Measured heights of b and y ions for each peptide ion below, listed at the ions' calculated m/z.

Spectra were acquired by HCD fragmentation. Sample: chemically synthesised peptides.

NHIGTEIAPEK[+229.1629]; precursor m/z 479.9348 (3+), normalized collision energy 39
mass_to_charge 252.109 relInt 519 annotation b2
mass_to_charge 301.689 relInt 829 annotation y3 2+
mass_to_charge 337.208 relInt 30 annotation y4 2+
mass_to_charge 365.193 relInt 320 annotation b3
mass_to_charge 376.276 relInt 719 annotation y1
mass_to_charge 383.198 relInt 10 annotation b7 2+
mass_to_charge 422.215 relInt 70 annotation b4
mass_to_charge 505.318 relInt 689 annotation y2
mass_to_charge 523.262 relInt 80 annotation b5
mass_to_charge 602.371 relInt 999 annotation y3
mass_to_charge 652.305 relInt 539 annotation b6
mass_to_charge 673.408 relInt 80 annotation y4
mass_to_charge 765.389 relInt 160 annotation b7
mass_to_charge 836.426 relInt 30 annotation b8

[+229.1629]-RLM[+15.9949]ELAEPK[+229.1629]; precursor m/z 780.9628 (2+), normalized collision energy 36
mass_to_charge 376.276 relInt 122 annotation y1
mass_to_charge 386.271 relInt 173 annotation b1
mass_to_charge 473.328 relInt 999 annotation y2
mass_to_charge 499.355 relInt 31 annotation b2
mass_to_charge 544.802 relInt 20 annotation b7 2+
mass_to_charge 602.371 relInt 82 annotation y3
mass_to_charge 673.408 relInt 82 annotation y4
mass_to_charge 775.433 relInt 31 annotation b4
mass_to_charge 786.492 relInt 122 annotation y5
mass_to_charge 888.517 relInt 10 annotation b5
mass_to_charge 915.535 relInt 41 annotation y6
mass_to_charge 959.555 relInt 31 annotation b6
mass_to_charge 1062.570 relInt 10 annotation y7
mass_to_charge 1088.597 relInt 153 annotation b7
mass_to_charge 1175.654 relInt 10 annotation y8
mass_to_charge 1185.650 relInt 10 annotation b8

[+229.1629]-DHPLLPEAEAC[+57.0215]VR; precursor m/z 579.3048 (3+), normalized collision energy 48
mass_to_charge 175.119 relInt 120 annotation y1
mass_to_charge 241.632 relInt 80 annotation b2 2+
mass_to_charge 274.187 relInt 30 annotation y2
mass_to_charge 290.158 relInt 40 annotation b3 2+
mass_to_charge 345.197 relInt 539 annotation b1
mass_to_charge 434.218 relInt 20 annotation y3
mass_to_charge 482.256 relInt 999 annotation b2
mass_to_charge 505.255 relInt 110 annotation y4
mass_to_charge 579.303 relInt 60 annotation y10 2+
mass_to_charge 634.298 relInt 30 annotation y5
mass_to_charge 692.393 relInt 30 annotation b4
mass_to_charge 705.335 relInt 100 annotation y6
mass_to_charge 834.377 relInt 70 annotation y7
mass_to_charge 931.430 relInt 90 annotation y8

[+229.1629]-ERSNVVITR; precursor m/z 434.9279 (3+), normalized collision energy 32
mass_to_charge 175.119 relInt 666 annotation y1
mass_to_charge 258.161 relInt 166 annotation b2 2+
mass_to_charge 276.167 relInt 166 annotation y2
mass_to_charge 358.698 relInt 166 annotation b4 2+
mass_to_charge 359.213 relInt 83 annotation b1
mass_to_charge 389.251 relInt 833 annotation y3
mass_to_charge 394.735 relInt 166 annotation y7 2+
mass_to_charge 408.232 relInt 416 annotation b5 2+
mass_to_charge 457.766 relInt 999 annotation b6 2+
mass_to_charge 472.785 relInt 166 annotation y8 2+
mass_to_charge 488.319 relInt 916 annotation y4
mass_to_charge 514.309 relInt 583 annotation b7 2+
mass_to_charge 564.832 relInt 333 annotation b8 2+
mass_to_charge 587.388 relInt 166 annotation y5
mass_to_charge 701.430 relInt 83 annotation y6
mass_to_charge 788.462 relInt 166 annotation y7
mass_to_charge 914.526 relInt 166 annotation b6

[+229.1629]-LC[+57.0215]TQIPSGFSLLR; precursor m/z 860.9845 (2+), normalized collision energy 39
mass_to_charge 175.119 relInt 709 annotation y1
mass_to_charge 288.203 relInt 80 annotation y2
mass_to_charge 343.254 relInt 649 annotation b1
mass_to_charge 401.287 relInt 80 annotation y3
mass_to_charge 488.319 relInt 70 annotation y4
mass_to_charge 503.285 relInt 310 annotation b2
mass_to_charge 604.333 relInt 220 annotation b3
mass_to_charge 635.388 relInt 30 annotation y5
mass_to_charge 692.409 relInt 60 annotation y6
mass_to_charge 732.391 relInt 989 annotation b4
mass_to_charge 779.441 relInt 50 annotation y7
mass_to_charge 845.475 relInt 999 annotation b5
mass_to_charge 876.494 relInt 869 annotation y8
mass_to_charge 989.578 relInt 160 annotation y9
mass_to_charge 1029.560 relInt 30 annotation b7
mass_to_charge 1086.582 relInt 50 annotation b8
mass_to_charge 1117.636 relInt 90 annotation y10
mass_to_charge 1218.684 relInt 150 annotation y11
mass_to_charge 1233.650 relInt 30 annotation b9
mass_to_charge 1320.682 relInt 40 annotation b10
mass_to_charge 1378.715 relInt 150 annotation y12
mass_to_charge 1546.850 relInt 30 annotation b12

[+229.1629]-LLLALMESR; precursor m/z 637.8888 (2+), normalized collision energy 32
mass_to_charge 175.119 relInt 210 annotation y1
mass_to_charge 262.151 relInt 999 annotation y2
mass_to_charge 343.254 relInt 400 annotation b1
mass_to_charge 391.194 relInt 30 annotation y3
mass_to_charge 456.338 relInt 330 annotation b2
mass_to_charge 522.234 relInt 40 annotation y4
mass_to_charge 569.422 relInt 260 annotation b3
mass_to_charge 635.318 relInt 80 annotation y5
mass_to_charge 640.460 relInt 360 annotation b4
mass_to_charge 706.355 relInt 240 annotation y6
mass_to_charge 753.544 relInt 490 annotation b5
mass_to_charge 819.439 relInt 310 annotation y7
mass_to_charge 884.584 relInt 270 annotation b6
mass_to_charge 932.523 relInt 490 annotation y8
mass_to_charge 1013.627 relInt 599 annotation b7
mass_to_charge 1100.659 relInt 110 annotation b8

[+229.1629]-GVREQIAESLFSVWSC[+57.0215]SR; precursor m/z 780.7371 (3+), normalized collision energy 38
mass_to_charge 175.119 relInt 258 annotation y1
mass_to_charge 262.151 relInt 97 annotation y2
mass_to_charge 271.684 relInt 97 annotation b3 2+
mass_to_charge 336.206 relInt 129 annotation b4 2+
mass_to_charge 400.235 relInt 161 annotation b5 2+
mass_to_charge 422.182 relInt 64 annotation y3
mass_to_charge 456.777 relInt 161 annotation b6 2+
mass_to_charge 492.295 relInt 226 annotation b7 2+
mass_to_charge 509.214 relInt 354 annotation y4
mass_to_charge 556.817 relInt 774 annotation b8 2+
mass_to_charge 600.333 relInt 999 annotation b9 2+
mass_to_charge 656.875 relInt 644 annotation b10 2+
mass_to_charge 671.404 relInt 64 annotation b4
mass_to_charge 695.293 relInt 677 annotation y5
mass_to_charge 730.409 relInt 483 annotation b11 2+
mass_to_charge 773.925 relInt 580 annotation b12 2+
mass_to_charge 794.361 relInt 290 annotation y6
mass_to_charge 823.459 relInt 129 annotation b13 2+
mass_to_charge 881.393 relInt 709 annotation y7
mass_to_charge 912.546 relInt 64 annotation b6
mass_to_charge 960.015 relInt 64 annotation b15 2+
mass_to_charge 983.584 relInt 32 annotation b7
mass_to_charge 1028.462 relInt 516 annotation y8
mass_to_charge 1083.546 relInt 97 annotation b17 2+
mass_to_charge 1112.626 relInt 97 annotation b8
mass_to_charge 1141.546 relInt 97 annotation y9
mass_to_charge 1199.658 relInt 129 annotation b9
mass_to_charge 1228.578 relInt 193 annotation y10
mass_to_charge 1312.742 relInt 64 annotation b10
mass_to_charge 1357.620 relInt 97 annotation y11
mass_to_charge 1428.658 relInt 64 annotation y12